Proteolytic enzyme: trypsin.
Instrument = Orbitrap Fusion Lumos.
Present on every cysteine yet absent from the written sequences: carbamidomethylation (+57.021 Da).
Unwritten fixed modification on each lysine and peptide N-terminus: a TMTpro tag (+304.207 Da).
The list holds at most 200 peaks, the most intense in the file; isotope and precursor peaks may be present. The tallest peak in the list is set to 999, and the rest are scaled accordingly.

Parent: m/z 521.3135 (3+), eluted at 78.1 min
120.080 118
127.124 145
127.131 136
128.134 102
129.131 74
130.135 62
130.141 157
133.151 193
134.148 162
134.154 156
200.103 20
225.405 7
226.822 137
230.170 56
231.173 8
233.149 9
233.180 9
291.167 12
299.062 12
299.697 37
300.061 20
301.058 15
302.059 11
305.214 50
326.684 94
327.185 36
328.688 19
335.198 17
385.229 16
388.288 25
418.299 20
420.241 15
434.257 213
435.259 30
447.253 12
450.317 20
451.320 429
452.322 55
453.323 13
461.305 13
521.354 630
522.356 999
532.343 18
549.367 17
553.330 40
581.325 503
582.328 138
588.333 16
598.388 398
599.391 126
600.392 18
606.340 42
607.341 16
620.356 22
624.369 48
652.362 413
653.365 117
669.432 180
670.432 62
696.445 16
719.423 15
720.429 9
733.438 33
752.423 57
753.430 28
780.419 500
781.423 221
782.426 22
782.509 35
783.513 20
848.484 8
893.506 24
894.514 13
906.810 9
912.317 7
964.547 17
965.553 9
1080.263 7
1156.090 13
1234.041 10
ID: EFAQLAFK - 99%
Modified residues: only the fixed ones
Theoretical neutral mass: 1560.9161 Da
Explained intensity: 64%
Identified fragments: 120.08 [Imm-F], 127.12 [reporter], 127.13 [reporter], 128.13 [reporter], 129.13 [reporter], 130.14 [reporter], 130.14 [reporter], 133.15 [reporter], 134.15 [reporter], 134.15 [reporter], 200.10 [internal AQ], 299.70 [y2^2+], 305.21 [tag ion], 434.26 [b1], 435.26 [b1 M+1], 451.32 [y1], 452.32 [y1 M+1], 453.32 [y1 M+2], 553.33 [a2], 581.33 [b2], 582.33 [b2 M+1], 598.39 [y2], 599.39 [y2 M+1], 600.39 [y2 M+2], 624.37 [a3], 652.36 [b3], 653.37 [b3 M+1], 752.42 [a4], 753.43 [a4 M+1], 780.42 [b4], 781.42 [b4 M+1], 782.43 [b4 M+2], 782.51 [y4], 783.51 [y4 M+1], 893.51 [b5], 894.51 [b5 M+1], 964.55 [b6], 965.55 [b6 M+1]